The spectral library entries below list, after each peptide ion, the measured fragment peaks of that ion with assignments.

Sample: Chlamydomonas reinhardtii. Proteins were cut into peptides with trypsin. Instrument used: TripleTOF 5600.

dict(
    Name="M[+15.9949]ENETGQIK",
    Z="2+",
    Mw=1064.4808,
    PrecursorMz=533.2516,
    mz=[130.081, 136.061, 147.105, 147.113, 236.071, 249.081, 249.087, 252.104, 259.073, 260.199, 277.087, 277.091, 282.073, 287.138, 287.150, 327.128, 327.133, 383.124, 400.216, 428.138, 445.262, 445.278, 494.231, 501.241, 501.254, 501.263, 506.223, 512.166, 515.239, 515.739, 524.735, 528.303, 537.254, 546.325, 546.339, 558.223, 621.249, 657.362, 675.359, 675.370, 675.377, 675.385, 752.363, 772.379, 789.375, 789.410, 789.423, 789.438, 789.451, 918.453, 918.475, 928.422, 928.431, 928.448, 929.421],
    intensity=[25, 25, 25, 50, 25, 25, 75, 25, 25, 25, 25, 50, 25, 25, 25, 25, 50, 25, 25, 25, 25, 75, 25, 25, 25, 25, 25, 25, 25, 25, 100, 25, 25, 50, 25, 25, 25, 25, 75, 25, 50, 50, 25, 25, 25, 75, 100, 25, 50, 100, 50, 25, 50, 75, 25],
    ann=["", "", "", "y1", "", "", "", "", "b2-H2O", "y2", "b2", "", "", "int(TGQ)", "", "", "b3-CH4SO", "", "", "", "", "y4", "", "", "precursor-CH4SO++", "", "", "", "", "", "precursor-NH3++", "", "", "y5", "", "", "", "y6-H2O", "", "y6", "", "", "", "y7-NH3", "", "y7", "", "", "", "y8", "", "", "", "", ""]
)
Confidence: 99%

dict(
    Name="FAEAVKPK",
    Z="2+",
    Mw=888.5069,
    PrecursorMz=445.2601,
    mz=[120.072, 120.080, 129.099, 191.116, 219.124, 244.169, 372.264, 471.332, 671.414, 742.449, 752.402],
    intensity=[20, 20, 80, 60, 20, 60, 40, 20, 100, 20, 20],
    ann=["", "immonium F", "", "", "", "y2", "y3", "y4", "y6", "y7", ""]
)
Confidence: 99%